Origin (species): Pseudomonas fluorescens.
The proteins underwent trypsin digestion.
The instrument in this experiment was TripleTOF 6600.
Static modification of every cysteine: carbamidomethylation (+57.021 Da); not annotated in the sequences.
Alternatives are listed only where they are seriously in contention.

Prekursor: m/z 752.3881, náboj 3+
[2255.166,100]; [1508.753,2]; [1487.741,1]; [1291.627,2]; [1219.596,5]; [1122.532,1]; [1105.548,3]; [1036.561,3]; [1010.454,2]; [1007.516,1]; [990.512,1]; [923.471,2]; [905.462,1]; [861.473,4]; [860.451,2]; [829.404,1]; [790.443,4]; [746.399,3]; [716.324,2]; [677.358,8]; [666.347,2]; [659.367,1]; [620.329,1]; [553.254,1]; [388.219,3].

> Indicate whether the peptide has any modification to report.
No, none to report.

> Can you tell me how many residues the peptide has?
21 amino acid residues.

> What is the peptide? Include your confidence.
  ACAHLLKELPDFNSSLAPSGK (very strong)

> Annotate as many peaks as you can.
y4 388.219
y7 659.367
y8 746.399
y9 860.451
y10 1007.516
y11 1122.532
y12 1219.596
b5 553.254
b6 666.347
b8 923.471
b9 1036.561
b8-H2O 905.462